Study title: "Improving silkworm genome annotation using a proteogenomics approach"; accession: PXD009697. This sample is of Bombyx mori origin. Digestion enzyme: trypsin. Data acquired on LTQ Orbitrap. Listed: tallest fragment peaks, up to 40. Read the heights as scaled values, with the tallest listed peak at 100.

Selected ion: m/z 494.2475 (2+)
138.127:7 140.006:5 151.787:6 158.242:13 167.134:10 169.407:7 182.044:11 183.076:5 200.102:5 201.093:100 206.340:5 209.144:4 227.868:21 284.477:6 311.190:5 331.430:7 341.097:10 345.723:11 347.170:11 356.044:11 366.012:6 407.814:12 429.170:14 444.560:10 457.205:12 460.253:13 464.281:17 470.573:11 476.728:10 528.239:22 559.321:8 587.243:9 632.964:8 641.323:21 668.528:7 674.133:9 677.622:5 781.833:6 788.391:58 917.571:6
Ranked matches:
1) AQFIVSHEG	near certain, 99%
Mods: none; Monoisotopic mass: 986.4821 Da; Explained intensity: 30%; Backbone bonds with an ion: 4 of 8; Protein: Lipocalin/cytosolic fatty-acid binding domain-containing protein (A0A8R2R486); Residues: 103-111; Species: Bombyx mori; Termini: one end was not made by the enzyme
Assigned peaks:
mz,ion
183.076,b2-NH3+
200.102,b2+
347.170,b3+
429.170,y4+
460.253,b4+
528.239,y5+
559.321,b5+
641.323,y6+
788.391,y7+